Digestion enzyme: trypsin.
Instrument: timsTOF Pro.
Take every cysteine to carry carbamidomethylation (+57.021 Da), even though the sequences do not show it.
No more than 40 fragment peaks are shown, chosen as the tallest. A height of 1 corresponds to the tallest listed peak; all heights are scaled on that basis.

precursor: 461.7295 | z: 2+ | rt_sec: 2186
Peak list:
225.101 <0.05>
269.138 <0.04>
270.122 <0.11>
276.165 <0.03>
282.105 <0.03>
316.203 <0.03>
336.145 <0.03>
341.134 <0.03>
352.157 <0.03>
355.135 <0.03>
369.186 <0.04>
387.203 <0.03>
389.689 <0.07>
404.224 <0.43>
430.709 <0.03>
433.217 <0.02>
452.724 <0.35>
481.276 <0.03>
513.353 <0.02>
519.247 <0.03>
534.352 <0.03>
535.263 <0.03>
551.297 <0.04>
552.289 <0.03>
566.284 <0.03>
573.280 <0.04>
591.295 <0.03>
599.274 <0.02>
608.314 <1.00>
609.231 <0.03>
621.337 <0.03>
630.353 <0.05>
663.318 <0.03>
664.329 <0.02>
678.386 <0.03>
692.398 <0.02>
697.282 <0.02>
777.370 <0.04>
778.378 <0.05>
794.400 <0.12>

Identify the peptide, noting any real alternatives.
QWGFQTR (99%)

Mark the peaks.
- 608.31: y5
- 404.22: y3
- 452.72: p-H2O²⁺
- 794.40: y6
- 551.30: y4
- 777.37: y6-NH3
- 276.17: y2
- 591.30: y5-NH3
- 387.20: y3-NH3
- 355.14: b3-NH3

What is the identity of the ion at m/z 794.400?
Peak m/z 794.400 -> y6: the last 6 residues (WGFQTR), charge 1+.